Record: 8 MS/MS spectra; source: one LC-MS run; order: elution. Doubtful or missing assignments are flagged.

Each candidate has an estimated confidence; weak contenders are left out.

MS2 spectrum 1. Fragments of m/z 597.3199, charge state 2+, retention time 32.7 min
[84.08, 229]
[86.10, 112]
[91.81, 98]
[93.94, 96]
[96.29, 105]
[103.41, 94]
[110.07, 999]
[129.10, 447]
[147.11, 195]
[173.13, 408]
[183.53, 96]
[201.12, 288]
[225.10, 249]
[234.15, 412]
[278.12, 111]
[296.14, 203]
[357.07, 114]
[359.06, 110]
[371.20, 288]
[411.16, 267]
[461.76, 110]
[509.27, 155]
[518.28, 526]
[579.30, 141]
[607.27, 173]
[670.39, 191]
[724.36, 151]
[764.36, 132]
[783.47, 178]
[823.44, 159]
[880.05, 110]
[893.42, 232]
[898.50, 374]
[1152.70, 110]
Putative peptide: ASHDITVVHSK, probability 0.50; else ASHDLTVVHSK, probability 0.50
The I/L forms fit the peaks equally well.
Observed mass: 1192.625 Da
Explained peaks for the first candidate: 147.11 [y1], 234.15 [y2], 371.20 [y3], 670.39 [y6], 783.47 [y7], 898.50 [y8], 518.28 [y9++], 296.14 [b3], 411.16 [b4], 724.36 [b7], 823.44 [b8], 129.10 [y1-H2O], 509.27 [y9-H2O++], 278.12 [b3-H2O], 607.27 [b6-H2O], 173.13 [internal TV-CO], 201.12 [internal TV], 225.10 [internal SH], 84.08 [imm(K-NH3)], 86.10 [imm(L/I)], 110.07 [imm(H)]

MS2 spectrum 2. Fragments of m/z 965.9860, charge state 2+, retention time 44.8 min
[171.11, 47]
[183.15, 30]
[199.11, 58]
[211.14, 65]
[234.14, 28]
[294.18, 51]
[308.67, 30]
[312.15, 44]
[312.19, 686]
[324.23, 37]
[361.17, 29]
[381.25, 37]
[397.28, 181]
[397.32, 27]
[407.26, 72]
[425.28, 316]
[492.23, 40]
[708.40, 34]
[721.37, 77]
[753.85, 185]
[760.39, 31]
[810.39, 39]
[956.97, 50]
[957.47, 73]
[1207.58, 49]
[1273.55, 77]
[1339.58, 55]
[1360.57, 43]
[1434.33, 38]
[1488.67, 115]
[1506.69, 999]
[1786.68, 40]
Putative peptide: TPLIPSDEKNDTKEESK, probability 0.90
Mass error: +2.2 ppm; Observed mass: 1929.957 Da; Stretches of unproven order: T1-P2, P5-D7, E8-D11, T12-K13, S16-K17
Explained peaks: 234.14 [y2], 492.23 [y4], 721.37 [y6], 1207.58 [y10], 1506.69 [y13], 753.85 [y13++], 810.39 [y14++], 199.11 [b2], 312.19 [b3], 425.28 [b4], 1488.67 [y13-H2O], 294.18 [b3-H2O], 407.26 [b4-H2O], 171.11 [a2], 397.28 [a4], 956.97 [parent-H2O++], 957.47 [parent-NH3++], 183.15 [internal PL-CO], 211.14 [internal PL], 324.23 [internal PLI]

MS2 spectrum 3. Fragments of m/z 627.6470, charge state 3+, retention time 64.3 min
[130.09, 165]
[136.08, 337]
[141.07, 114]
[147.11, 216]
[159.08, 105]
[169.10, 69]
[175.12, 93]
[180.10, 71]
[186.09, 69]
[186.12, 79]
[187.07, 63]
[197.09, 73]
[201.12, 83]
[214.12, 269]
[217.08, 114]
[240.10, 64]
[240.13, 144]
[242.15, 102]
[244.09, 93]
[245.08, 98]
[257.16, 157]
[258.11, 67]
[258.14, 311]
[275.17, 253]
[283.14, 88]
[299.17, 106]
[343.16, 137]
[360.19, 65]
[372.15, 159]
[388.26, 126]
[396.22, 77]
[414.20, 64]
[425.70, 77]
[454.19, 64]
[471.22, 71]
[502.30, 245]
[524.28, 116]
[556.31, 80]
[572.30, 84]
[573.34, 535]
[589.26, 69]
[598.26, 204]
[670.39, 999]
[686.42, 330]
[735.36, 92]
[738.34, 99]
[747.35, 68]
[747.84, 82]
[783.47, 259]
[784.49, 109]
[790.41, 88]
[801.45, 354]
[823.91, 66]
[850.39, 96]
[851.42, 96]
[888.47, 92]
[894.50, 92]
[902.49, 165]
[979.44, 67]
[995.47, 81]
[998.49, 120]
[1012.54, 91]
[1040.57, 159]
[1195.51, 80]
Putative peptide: ADKKEYDETDLANIQK, probability 0.99
Mass error: +1.5 ppm; Observed mass: 1879.919 Da; Stretches of unproven order: A1-D2, K3-E5
Explained peaks: 147.11 [y1], 275.17 [y2], 388.26 [y3], 502.30 [y4], 573.34 [y5], 686.42 [y6], 801.45 [y7], 902.49 [y8], 187.07 [b2], 572.30 [b5], 735.36 [b6], 850.39 [b7], 425.70 [b7++], 979.44 [b8], 1195.51 [b10], 598.26 [b10++], 747.35 [b13++], 130.09 [y1-NH3], 257.16 [y2-H2O], 258.14 [y2-NH3], 556.31 [y5-NH3], 589.26 [b10-H2O++], 159.08 [a2], 186.09 [internal AN], 217.08 [internal TD], 242.15 [internal IQ], 245.08 [internal DE], 299.17 [internal LAN], 414.20 [internal DLAN], 136.08 [imm(Y)], 747.84 [b13++ isotope]

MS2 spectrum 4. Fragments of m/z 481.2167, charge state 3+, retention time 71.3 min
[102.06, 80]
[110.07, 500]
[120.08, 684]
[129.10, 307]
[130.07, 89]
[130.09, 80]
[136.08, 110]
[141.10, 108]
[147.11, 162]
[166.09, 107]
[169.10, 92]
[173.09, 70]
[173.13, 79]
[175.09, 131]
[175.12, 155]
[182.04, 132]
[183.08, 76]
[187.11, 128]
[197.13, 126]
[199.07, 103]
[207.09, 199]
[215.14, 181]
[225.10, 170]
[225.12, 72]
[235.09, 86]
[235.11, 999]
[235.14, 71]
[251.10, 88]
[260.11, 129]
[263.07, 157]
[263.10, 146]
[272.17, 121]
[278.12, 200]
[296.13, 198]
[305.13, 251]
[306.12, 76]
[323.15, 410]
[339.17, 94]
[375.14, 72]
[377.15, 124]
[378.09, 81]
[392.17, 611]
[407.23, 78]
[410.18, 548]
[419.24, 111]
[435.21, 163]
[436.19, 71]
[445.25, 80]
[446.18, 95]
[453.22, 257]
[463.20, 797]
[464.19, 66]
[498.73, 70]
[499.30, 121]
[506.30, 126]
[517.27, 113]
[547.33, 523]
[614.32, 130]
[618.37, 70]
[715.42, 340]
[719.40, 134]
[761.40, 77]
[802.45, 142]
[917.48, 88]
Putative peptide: DFDM[+15.9949]DSPAPFRK, probability 0.99
Mass error: -4.2 ppm; Observed mass: 1440.628 Da; Stretches of unproven order: D1-F2, D3-M4, P9-R11
Explained peaks: 147.11 [y1], 547.33 [y4], 618.37 [y5], 715.42 [y6], 802.45 [y7], 917.48 [y8], 263.10 [b2], 129.10 [y1-H2O], 130.09 [y1-NH3], 235.11 [a2], 378.09 [internal DM[+15.9949]D], 120.08 [imm(F)]

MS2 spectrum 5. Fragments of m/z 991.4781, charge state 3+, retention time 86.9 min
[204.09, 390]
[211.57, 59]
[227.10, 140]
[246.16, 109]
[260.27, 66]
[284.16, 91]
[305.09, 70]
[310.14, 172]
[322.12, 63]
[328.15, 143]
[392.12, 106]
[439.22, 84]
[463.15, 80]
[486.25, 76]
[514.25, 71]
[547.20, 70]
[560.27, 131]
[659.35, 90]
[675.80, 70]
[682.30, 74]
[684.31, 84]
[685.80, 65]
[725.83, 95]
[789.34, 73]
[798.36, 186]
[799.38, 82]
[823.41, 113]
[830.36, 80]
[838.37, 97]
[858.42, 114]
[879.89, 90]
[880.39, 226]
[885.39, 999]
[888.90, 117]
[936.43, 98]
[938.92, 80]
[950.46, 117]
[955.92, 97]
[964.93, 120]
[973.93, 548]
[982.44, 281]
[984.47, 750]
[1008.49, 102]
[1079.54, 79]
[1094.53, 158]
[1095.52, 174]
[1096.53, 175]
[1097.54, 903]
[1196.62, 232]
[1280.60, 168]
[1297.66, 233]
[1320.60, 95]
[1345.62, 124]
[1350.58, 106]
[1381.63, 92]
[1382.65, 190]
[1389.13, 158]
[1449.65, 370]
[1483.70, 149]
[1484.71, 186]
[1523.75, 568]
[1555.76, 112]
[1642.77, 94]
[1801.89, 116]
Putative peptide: VPSTESEKYQGNEPETVLVSNTGSYEK, probability 0.90
Mass error: +6.4 ppm; Observed mass: 2971.412 Da; Stretches of unproven order: V1-S3, T4-E5, S6-K8, Y9-N12, P14-E15, T22-S24, Y25-K27
Explained peaks: 439.22 [y3], 684.31 [y6], 798.36 [y7], 885.39 [y8], 984.47 [y9], 1097.54 [y10], 1196.62 [y11], 1297.66 [y12], 1523.75 [y14], 284.16 [b3], 514.25 [b5], 858.42 [b8], 1320.60 [b12], 1449.65 [b13], 838.37 [b15++], 888.90 [b16++], 1079.54 [y10-H2O], 879.89 [b16-H2O++], 880.39 [b16-NH3++], 486.25 [a5], 227.10 [internal EP], 310.14 [internal PET-H2O], 328.15 [internal PET]

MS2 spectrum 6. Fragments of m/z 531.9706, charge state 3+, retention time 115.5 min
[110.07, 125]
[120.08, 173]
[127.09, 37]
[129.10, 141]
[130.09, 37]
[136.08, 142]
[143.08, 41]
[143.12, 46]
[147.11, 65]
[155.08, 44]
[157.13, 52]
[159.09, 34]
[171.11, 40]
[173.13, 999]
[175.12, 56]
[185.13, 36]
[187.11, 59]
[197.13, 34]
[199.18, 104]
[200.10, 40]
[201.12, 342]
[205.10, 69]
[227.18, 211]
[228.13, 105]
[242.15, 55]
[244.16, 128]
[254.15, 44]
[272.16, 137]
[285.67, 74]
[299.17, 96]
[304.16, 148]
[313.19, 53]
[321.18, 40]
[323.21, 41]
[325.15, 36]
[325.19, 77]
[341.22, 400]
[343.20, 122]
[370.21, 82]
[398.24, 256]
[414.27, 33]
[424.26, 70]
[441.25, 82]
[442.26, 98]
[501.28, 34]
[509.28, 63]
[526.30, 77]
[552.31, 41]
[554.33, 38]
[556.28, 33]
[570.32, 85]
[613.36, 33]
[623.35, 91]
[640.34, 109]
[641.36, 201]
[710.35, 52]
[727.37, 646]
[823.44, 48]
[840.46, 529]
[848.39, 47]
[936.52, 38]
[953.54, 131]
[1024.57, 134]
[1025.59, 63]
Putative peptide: SLAAVQALLSNQGPPK, probability 0.99
Mass error: +0.9 ppm; Observed mass: 1592.890 Da; Stretches of unproven order: S1-L2
Explained peaks: 147.11 [y1], 244.16 [y2], 341.22 [y3], 171.11 [y3++], 398.24 [y4], 526.30 [y5], 640.34 [y6], 727.37 [y7], 840.46 [y8], 953.54 [y9], 1024.57 [y10], 201.12 [b2], 272.16 [b3], 343.20 [b4], 442.26 [b5], 570.32 [b6], 641.36 [b7], 129.10 [y1-H2O], 130.09 [y1-NH3], 323.21 [y3-H2O], 710.35 [y7-NH3], 936.52 [y9-NH3], 254.15 [b3-H2O], 325.19 [b4-H2O], 424.26 [b5-H2O], 552.31 [b6-H2O], 623.35 [b7-H2O], 173.13 [a2], 613.36 [a7], 127.09 [internal GP-CO], 143.08 [internal AA], 155.08 [internal GP], 157.13 [internal LA-CO], 185.13 [internal LA], 199.18 [internal LL-CO], 200.10 [internal QA], 227.18 [internal LL], 228.13 [internal VQ], 242.15 [internal AAV], 299.17 [internal AVQ], 313.19 [internal QAL], 370.21 [internal AAVQ]

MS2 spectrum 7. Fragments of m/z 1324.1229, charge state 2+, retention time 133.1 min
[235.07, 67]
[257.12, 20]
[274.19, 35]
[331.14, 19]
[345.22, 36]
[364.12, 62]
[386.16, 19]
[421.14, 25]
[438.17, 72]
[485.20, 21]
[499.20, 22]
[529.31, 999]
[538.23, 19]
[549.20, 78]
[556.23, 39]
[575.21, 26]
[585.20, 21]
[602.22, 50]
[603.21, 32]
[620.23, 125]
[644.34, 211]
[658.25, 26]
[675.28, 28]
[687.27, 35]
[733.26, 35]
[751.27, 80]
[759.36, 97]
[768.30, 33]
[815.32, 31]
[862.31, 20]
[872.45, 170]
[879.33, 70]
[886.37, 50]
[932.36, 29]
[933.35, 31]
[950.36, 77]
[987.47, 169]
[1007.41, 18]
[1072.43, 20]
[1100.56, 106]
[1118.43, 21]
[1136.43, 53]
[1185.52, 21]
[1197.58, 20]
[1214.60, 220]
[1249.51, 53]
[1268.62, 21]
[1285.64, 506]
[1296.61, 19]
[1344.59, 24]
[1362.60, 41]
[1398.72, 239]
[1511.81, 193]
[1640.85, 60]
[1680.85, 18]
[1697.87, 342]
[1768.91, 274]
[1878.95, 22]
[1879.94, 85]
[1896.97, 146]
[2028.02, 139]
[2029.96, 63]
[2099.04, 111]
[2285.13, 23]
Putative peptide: M[+15.9949]SEGQAMQAGELIANLDLDDPSAVR, probability 0.99
Mass error: +1.8 ppm; Observed mass: 2646.231 Da; Stretches of unproven order: M1-S2, P21-S22, V24-R25
Explained peaks: 274.19 [y2], 345.22 [y3], 529.31 [y5], 644.34 [y6], 759.36 [y7], 872.45 [y8], 987.47 [y9], 1100.56 [y10], 1214.60 [y11], 1285.64 [y12], 1398.72 [y13], 1511.81 [y14], 1640.85 [y15], 1697.87 [y16], 1768.91 [y17], 1896.97 [y18], 2028.02 [y19], 2099.04 [y20], 235.07 [b2], 364.12 [b3], 421.14 [b4], 549.20 [b5], 620.23 [b6], 751.27 [b7], 879.33 [b8], 950.36 [b9], 1136.43 [b11], 1249.51 [b12], 1362.60 [b13], 1197.58 [y11-NH3], 1680.85 [y16-NH3], 1878.95 [y18-H2O], 1879.94 [y18-NH3], 485.20 [b5-CH4SO], 556.23 [b6-CH4SO], 602.22 [b6-H2O], 603.21 [b6-NH3], 687.27 [b7-CH4SO], 733.26 [b7-H2O], 862.31 [b8-NH3], 886.37 [b9-CH4SO], 932.36 [b9-H2O], 933.35 [b9-NH3], 1072.43 [b11-CH4SO], 1118.43 [b11-H2O], 1185.52 [b12-CH4SO], 1344.59 [b13-H2O], 257.12 [internal GQA], 331.14 [internal QAM], 386.16 [internal EGQA]

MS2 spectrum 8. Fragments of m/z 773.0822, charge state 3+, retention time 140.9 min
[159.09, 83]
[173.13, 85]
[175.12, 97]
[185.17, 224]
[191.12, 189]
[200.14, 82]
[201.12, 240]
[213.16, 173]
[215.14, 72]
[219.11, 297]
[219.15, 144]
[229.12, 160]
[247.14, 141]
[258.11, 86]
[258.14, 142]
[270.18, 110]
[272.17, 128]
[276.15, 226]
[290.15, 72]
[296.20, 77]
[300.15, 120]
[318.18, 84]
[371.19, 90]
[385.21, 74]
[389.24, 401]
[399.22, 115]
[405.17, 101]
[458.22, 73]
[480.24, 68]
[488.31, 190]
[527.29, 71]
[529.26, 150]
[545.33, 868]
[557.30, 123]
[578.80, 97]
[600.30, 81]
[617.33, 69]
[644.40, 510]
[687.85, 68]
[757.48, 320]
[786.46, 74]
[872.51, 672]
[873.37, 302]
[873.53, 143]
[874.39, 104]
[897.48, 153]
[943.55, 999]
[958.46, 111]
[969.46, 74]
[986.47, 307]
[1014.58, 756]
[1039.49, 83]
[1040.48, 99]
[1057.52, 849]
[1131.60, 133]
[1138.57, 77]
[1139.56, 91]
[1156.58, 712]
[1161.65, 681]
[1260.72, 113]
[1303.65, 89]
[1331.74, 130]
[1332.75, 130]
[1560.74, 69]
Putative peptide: AKEEVNSDLAVFAADLVGVLEK, probability 0.99
Mass error: +1.5 ppm; Observed mass: 2316.225 Da; Stretches of unproven order: A1-K2, N6-L9, E21-K22
Explained peaks: 276.15 [y2], 389.24 [y3], 488.31 [y4], 545.33 [y5], 644.40 [y6], 757.48 [y7], 872.51 [y8], 943.55 [y9], 1014.58 [y10], 1161.65 [y11], 1260.72 [y12], 200.14 [b2], 458.22 [b4], 557.30 [b5], 986.47 [b9], 1057.52 [b10], 529.26 [b10++], 1156.58 [b11], 578.80 [b11++], 1303.65 [b12], 687.85 [b13++], 1560.74 [b15], 258.14 [y2-H2O], 969.46 [b9-NH3], 1040.48 [b10-NH3], 1138.57 [b11-H2O], 1139.56 [b11-NH3], 185.17 [internal LV-CO], 191.12 [internal FA-CO], 201.12 [internal EV-CO], 213.16 [internal LV], 219.11 [internal FA], 219.15 [internal VF-CO], 229.12 [internal EV], 247.14 [internal VF], 258.11 [internal AAD], 270.18 [internal LVG], 290.15 [internal FAA], 300.15 [internal DLA], 318.18 [internal AVF], 371.19 [internal AADL], 385.21 [internal DLVG], 399.22 [internal DLAV], 405.17 [internal FAAD]

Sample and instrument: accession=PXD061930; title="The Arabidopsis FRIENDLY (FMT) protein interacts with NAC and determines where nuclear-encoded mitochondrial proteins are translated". The sample under study is from Arabidopsis thaliana. The study asks which proteins are near the Arabidopsis FRIENDLY (FMT) protein during translation, using TurboID proximity labelling. Seedlings expressing Turbo-FMT or the Turbo-YFP control were labelled with biotin, with or without prior cycloheximide to block translation. Biotinylated proteins were purified and identified by LC-MS/MS. The sample: material: seedlings; time: 8 days growth, 6 h biotin labelling; medium: liquid medium; extract: streptavidin-purified biotinylated proteins, on-bead trypsin digest. Protein digestion was performed with trypsin. Run on Q Exactive Plus.